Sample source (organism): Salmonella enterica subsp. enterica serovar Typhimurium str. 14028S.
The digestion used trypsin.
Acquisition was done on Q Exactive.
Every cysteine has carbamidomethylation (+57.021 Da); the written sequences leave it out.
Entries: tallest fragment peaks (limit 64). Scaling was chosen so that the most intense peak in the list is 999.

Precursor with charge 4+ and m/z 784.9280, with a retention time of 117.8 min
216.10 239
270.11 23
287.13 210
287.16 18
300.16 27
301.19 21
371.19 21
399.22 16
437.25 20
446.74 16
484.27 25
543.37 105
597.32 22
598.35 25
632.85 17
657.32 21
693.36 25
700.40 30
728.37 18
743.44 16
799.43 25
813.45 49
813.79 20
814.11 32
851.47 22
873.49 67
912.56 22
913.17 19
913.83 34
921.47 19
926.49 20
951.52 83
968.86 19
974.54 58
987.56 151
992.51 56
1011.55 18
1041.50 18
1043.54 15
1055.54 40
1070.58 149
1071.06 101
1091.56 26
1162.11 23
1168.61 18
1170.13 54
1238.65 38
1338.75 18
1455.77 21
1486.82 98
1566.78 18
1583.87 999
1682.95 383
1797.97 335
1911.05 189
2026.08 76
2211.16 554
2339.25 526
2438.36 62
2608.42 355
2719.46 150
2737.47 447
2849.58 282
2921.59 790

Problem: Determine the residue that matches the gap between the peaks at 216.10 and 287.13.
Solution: A gap of 71.03 fits alanine (A), residue mass 71.04.

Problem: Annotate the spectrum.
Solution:
y4: 543.37
y8: 987.56
y12++: 700.40
y13: 1486.82
y14: 1583.87
y15: 1682.95
y16: 1797.97
y17: 1911.05
y18: 2026.08
y19++: 1070.58
y20: 2211.16
y21: 2339.25
y21++: 1170.13
y22+++: 813.45
y24: 2608.42
y25: 2737.47
y25+++: 913.17
y27: 2921.59
y27+++: 974.54
b2: 216.10
b3: 287.13
y25-H2O: 2719.46
b3-NH3: 270.11
int. IEG: 300.16
int. AIEG: 371.19
int. EGLV: 399.22

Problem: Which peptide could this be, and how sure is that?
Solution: SQAIEGLVKANDIDVPSALIDSEIDVLRR
Estimated probability: 99%
Probable co-eluting peptide: IQRFLSQPFFVAEVFTGSPGK, 3+, precursor 785.76. Ions: y3 301.19, y7 693.36, b7 873.49, y9 921.47, y10 992.51